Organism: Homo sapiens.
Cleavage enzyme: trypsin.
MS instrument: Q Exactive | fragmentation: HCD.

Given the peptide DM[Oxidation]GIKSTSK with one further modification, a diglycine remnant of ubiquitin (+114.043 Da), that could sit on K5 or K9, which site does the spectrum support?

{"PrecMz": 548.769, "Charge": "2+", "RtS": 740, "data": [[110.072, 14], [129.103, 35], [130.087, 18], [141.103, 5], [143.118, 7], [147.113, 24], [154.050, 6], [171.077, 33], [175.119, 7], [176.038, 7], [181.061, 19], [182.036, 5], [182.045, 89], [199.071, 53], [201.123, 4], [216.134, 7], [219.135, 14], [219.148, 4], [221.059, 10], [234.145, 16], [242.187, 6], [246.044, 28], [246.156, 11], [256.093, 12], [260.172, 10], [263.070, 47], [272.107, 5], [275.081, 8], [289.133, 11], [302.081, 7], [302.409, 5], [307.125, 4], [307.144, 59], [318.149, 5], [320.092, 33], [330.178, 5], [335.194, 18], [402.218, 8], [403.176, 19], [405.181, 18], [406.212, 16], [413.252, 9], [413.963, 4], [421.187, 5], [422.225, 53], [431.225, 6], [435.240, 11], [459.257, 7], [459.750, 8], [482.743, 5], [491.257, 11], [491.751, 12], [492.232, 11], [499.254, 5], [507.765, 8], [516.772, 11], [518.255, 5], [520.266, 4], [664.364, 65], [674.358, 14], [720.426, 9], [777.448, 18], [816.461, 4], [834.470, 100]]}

For y1 at 147.113, y3 at 335.194 and y4 at 422.225, K5 gives a match and placement on K9 gives none. Answer: K5 (DM[Oxidation]GIK[GG]STSK).

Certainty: firm, 99%
Interpreted peaks:
- y1, 147.113
- y2, 234.145
- y3, 335.194
- y4, 422.225
- y5, 664.364
- y6, 777.448
- y7, 834.470
- y8^2, 491.257
- b2, 263.070
- b3, 320.092
- y1-H2O, 129.103
- y1-NH3, 130.087
- y2-H2O, 216.134
- y7-H2O, 816.461
- y8-CH4SO^2, 459.257
- y8-NH3^2, 482.743
- b2-CH4SO, 199.071
- b3-CH4SO, 256.093
- b3-H2O, 302.081
- prec-CH4SO^2, 516.772
- internal-M[Oxidation]GI, 318.149
- internal-GIK[GG], 413.252
- internal-K[GG]ST, 431.225
- internal-K[GG]STS, 518.255